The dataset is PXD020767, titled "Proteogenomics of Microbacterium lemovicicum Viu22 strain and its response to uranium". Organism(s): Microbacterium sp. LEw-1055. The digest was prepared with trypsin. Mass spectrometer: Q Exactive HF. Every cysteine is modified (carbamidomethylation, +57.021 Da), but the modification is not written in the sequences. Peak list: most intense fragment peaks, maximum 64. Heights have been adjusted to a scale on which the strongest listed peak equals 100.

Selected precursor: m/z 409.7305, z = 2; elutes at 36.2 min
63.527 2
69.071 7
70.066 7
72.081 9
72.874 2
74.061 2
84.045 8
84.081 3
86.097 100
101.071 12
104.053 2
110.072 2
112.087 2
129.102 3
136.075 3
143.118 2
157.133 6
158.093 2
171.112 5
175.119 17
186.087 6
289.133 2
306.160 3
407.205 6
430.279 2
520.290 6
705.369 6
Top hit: IGQLTMR
How sure: 99%
Next best: -
Monoisotopic mass: 817.4480 Da; Share of listed intensity explained: 80%; Backbone bonds with an ion: 6 of 6; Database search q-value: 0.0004; Residues the ladder does not order: none
Labelled peaks: [(74.061, "immonium T"), (84.045, "immonium Q-NH3"), (86.097, "immonium L/I"), (101.071, "immonium Q"), (104.053, "immonium M"), (112.087, "immonium R-NH3"), (143.118, "a2"), (158.093, "y1-NH3"), (171.112, "b2"), (175.119, "y1"), (186.087, "GQ internal"), (289.133, "y2-NH3"), (306.160, "y2"), (407.205, "y3"), (520.290, "y4"), (705.369, "y6")]